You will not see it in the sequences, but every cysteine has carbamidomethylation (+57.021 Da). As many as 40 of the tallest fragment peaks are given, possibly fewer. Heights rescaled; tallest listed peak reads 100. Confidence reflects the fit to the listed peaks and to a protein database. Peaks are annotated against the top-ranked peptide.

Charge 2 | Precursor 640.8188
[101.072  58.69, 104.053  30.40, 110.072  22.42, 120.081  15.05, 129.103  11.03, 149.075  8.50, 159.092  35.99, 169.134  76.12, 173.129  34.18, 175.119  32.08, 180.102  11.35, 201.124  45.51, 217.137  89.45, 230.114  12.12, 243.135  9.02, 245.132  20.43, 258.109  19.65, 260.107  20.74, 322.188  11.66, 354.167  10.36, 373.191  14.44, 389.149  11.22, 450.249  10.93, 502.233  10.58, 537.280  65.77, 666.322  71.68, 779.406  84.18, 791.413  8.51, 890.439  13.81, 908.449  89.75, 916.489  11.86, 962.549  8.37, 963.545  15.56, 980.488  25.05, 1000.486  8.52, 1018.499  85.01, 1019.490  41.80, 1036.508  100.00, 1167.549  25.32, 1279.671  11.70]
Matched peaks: y(1) (175.12) | y(2) (322.19) | y(3) (450.25) | y(4) (537.28) | y(5) (666.32) | y(6) (779.41) | y(7) (908.45) | y(8) (1036.51) | y(9) (1167.55) | b(2) (245.13) | b(3) (373.19) | b(4) (502.23) | y(7)-H2O (890.44) | y(8)-H2O (1018.50) | y(8)-NH3 (1019.49) | a(2) (217.14) | int. QE-CO (230.11) | int. EL (243.14) | int. QE (258.11) | int. MQ (260.11) | int. MQE (389.15) | Q immonium (101.07) | M immonium (104.05) | F immonium (120.08)
Candidates:
1. IMQELESQFR - very high, 99%
PTMs: none
Chemical formula: C55H89N15O18S
Theoretical neutral mass: 1279.6231 Da
Error: -0.0 ppm
Bond coverage: 9 of 9
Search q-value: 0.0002
Protein match: Pyruvate dehydrogenase E1 component (aceE1, A0ABY3Z6V9)
Measured neutral mass: 1279.623 Da
Residues the ladder does not order: none

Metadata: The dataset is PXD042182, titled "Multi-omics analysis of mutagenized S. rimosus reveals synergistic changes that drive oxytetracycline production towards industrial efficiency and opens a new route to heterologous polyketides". Sample from Streptomyces rimosus subsp. rimosus. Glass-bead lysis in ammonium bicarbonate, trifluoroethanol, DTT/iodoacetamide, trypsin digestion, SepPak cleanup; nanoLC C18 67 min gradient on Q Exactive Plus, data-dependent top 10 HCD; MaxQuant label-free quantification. The sample: material: cells. Enzyme: trypsin. Multiply charged fragments may be listed at their singly charged m/z, since the data were charge-deconvoluted.